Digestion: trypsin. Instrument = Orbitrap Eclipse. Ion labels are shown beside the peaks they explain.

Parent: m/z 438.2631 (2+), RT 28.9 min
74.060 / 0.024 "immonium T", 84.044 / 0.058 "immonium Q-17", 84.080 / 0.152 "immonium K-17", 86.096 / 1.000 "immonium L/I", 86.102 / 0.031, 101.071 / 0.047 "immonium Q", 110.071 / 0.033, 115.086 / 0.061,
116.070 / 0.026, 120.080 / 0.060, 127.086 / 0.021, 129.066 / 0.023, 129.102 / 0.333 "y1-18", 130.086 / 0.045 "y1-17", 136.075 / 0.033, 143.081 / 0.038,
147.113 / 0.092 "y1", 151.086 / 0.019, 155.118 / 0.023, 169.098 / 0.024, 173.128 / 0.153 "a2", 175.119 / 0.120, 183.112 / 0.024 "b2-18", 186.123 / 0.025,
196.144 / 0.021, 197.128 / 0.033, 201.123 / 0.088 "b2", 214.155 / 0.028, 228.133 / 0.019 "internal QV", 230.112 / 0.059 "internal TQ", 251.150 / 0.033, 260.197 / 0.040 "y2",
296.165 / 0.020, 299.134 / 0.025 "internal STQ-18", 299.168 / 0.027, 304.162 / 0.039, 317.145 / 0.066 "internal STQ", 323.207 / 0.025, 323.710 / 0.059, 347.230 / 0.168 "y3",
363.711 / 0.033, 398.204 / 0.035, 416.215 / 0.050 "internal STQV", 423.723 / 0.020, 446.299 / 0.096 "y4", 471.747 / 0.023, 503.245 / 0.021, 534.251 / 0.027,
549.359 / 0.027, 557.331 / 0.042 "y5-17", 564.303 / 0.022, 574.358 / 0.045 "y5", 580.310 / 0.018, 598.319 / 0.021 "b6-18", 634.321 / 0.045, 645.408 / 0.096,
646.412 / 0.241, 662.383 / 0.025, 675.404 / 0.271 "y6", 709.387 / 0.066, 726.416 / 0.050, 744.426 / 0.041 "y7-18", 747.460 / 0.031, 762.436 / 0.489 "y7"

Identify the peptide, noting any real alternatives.
  ISTQVSLK (firm)

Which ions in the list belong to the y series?
y1, y2, y3, y4, y5, y6 and y7.

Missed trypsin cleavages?
Missed cleavages: none.

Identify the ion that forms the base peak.
That peak, m/z 86.096, is immonium L/I: the immonium ion of leucine or isoleucine.